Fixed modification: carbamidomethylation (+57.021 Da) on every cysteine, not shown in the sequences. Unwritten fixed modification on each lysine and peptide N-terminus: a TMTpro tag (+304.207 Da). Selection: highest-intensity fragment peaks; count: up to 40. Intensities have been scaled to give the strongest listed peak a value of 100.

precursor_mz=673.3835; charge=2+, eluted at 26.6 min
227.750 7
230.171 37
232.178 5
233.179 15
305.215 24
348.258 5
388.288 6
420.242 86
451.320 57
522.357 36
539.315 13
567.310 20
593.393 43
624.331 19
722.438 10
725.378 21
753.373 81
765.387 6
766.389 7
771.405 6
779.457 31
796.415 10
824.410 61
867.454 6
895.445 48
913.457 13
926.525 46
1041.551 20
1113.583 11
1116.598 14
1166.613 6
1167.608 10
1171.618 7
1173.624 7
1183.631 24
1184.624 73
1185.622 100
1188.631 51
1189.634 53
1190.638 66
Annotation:
y1: 451.320
y2: 522.357
y3: 593.393
y4: 722.438
y5: 779.457
y6: 926.525
b1: 420.242
b2: 567.310
b3: 624.331
b4: 753.373
b5: 824.410
b6: 895.445
a2: 539.315
a4: 725.378
a5: 796.415
a6: 867.454
tag ion: 305.215
Peptide: DFGEAAK (almost certain)
Molecular formula: C48[13C]14H98N10[15N]4O18
Monoisotopic mass: 1344.7535 Da
Precursor mass error: -0.8 ppm
Matched intensity: 53%
Cleavages seen: 6 of 6
Observed mass: 1344.752 Da

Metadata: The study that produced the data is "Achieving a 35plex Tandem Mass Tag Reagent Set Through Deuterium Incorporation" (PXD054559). Source organism: Homo sapiens. Recorded for this sample: material: cells. Protease: trypsin. Method used for fragmentation: HCD.